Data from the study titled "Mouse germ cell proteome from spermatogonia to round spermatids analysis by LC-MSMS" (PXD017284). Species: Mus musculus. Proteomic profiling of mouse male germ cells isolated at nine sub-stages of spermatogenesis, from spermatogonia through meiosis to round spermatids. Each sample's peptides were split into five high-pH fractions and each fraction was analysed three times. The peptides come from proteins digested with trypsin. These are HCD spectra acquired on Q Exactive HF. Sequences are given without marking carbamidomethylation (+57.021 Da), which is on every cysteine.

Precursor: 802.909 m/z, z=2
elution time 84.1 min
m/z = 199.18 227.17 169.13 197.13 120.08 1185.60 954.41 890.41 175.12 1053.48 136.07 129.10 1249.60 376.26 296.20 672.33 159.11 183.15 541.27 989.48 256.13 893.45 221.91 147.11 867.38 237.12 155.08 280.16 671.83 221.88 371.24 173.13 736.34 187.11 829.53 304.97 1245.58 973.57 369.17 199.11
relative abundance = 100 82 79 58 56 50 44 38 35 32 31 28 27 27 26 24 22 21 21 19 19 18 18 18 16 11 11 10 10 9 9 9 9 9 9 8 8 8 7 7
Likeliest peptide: LLEPVVSMWDM(+15.99)LR (0.95)
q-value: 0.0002 | Taxon: Mus musculus
Peak annotations: y1 175.12, y5 736.34, y6 867.38, y7 954.41, y8 1053.48, y10 1249.60, b2 227.17, y3-CH4SO 371.24, y7-CH4SO 890.41, y8-CH4SO 989.48, y10-CH4SO 1185.60, a2 199.18, int(PVV) 296.20